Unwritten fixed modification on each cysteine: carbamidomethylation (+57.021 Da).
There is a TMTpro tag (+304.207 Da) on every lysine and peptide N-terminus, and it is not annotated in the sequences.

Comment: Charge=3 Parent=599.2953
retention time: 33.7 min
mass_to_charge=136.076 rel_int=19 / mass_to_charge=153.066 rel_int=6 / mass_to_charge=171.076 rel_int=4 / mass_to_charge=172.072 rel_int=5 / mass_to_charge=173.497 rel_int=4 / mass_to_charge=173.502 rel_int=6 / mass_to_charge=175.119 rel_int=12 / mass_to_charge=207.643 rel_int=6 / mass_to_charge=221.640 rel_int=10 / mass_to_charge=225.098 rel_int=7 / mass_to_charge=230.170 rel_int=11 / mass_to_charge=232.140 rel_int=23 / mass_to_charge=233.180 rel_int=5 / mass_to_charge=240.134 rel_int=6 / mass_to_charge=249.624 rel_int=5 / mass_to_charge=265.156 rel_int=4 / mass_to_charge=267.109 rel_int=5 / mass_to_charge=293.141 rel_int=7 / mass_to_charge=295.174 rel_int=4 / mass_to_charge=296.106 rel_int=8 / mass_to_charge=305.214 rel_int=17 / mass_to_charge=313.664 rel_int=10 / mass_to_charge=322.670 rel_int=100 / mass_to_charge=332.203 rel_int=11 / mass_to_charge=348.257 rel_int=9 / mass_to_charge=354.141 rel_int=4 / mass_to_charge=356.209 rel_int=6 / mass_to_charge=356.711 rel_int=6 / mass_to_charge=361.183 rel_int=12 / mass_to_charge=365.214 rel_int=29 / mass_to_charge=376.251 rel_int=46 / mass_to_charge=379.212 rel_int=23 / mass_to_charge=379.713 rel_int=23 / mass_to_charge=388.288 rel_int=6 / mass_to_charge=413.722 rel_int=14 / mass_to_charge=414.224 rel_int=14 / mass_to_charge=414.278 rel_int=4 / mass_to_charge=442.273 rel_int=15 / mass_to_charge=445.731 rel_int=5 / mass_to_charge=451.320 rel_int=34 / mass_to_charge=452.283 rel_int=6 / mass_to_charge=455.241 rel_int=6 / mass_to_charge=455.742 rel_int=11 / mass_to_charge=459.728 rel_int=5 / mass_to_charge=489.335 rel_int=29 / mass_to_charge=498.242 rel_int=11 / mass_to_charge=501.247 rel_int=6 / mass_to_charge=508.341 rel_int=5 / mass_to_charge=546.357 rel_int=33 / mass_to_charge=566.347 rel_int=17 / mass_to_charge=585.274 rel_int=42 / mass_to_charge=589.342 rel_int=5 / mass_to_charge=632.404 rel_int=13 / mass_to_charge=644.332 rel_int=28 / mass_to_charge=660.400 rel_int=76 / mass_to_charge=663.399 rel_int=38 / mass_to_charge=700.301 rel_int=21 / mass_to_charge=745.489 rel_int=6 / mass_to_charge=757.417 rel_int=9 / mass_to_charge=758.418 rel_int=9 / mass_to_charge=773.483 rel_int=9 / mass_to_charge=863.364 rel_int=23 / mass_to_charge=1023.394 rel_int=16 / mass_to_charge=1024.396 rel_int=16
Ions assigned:
- 660.400: b4
- 376.251: b1
- 585.274: y5
- 546.357: b3
- 489.335: b2
- 863.364: y7
- 232.140: y2
- 700.301: y6
- 136.076: imm(Y)
- 305.214: whole tag
- 1024.396: y8 M+1
- 1023.394: y8
- 632.404: a4
- 175.119: y1
- 361.183: y3
- 498.242: y4
- 348.257: a1
- 773.483: b5
- 293.141: y5^2
- 225.098: SH internal
- 745.489: a5
- 172.072: GN internal
- 249.624: y4^2
- 267.109: HE internal
- 354.141: SHE internal
Proposed peptide: ALGNICYDSHEGR - firm
Modified residues: only the fixed ones
Molecular formula: C69[13C]7H119N21[15N]2O25S
Error: -0.2 ppm
Explained intensity: 47%
Cleavages seen: 12 of 12
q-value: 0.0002
Protein: Rap1 GTPase-GDP dissociation stimulator 1 (Rap1gds1, A0A0G2K1D2)
Taxon: Rattus norvegicus
Order not fixed by the main ion series: none

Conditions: The analysed material came from Rattus norvegicus. Sample details: material: whole brain. The peptides result from digestion with trypsin. Peptides were fragmented with HCD and the spectra were recorded on Orbitrap Fusion.